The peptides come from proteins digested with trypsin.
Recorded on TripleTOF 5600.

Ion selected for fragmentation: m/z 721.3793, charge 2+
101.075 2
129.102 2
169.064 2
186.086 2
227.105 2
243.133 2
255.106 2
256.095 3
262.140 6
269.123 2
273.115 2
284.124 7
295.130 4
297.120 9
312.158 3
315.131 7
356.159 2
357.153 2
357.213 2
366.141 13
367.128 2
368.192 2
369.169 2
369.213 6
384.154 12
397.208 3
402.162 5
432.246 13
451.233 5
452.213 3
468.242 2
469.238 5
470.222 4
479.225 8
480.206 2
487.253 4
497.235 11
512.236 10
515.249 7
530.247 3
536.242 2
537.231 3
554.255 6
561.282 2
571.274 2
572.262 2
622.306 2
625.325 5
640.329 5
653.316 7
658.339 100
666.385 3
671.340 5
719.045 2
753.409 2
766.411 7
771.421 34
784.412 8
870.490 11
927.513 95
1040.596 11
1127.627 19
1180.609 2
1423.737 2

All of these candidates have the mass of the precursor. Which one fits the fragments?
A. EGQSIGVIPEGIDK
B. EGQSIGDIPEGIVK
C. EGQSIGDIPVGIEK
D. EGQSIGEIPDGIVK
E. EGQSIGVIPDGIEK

It is A, EGQSIGVIPEGIDK. Matched b and y ions stand at 16 for A, 8 for B, 8 for C, 8 for D and 13 for E.

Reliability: near certain, 99%
Assignments:
y1-H2O 129.102
b2-H2O 169.064
internal GQ 186.086
y2 262.140
internal PEG 284.124
b3-H2O 297.120
b3 315.131
y3-H2O 357.213
b4-H2O 384.154
internal IPEG 397.208
b4 402.162
y4 432.246
a5 487.253
b5-H2O 497.235
internal PEGID 512.236
b5 515.249
b6-H2O 554.255
y5 561.282
b6 572.262
y6-H2O 640.329
b7-H2O 653.316
y6 658.339
b7 671.340
y7-H2O 753.409
b8-H2O 766.411
y7 771.421
b8 784.412
y8 870.490
y9 927.513
y10 1040.596
y11 1127.627
b12 1180.609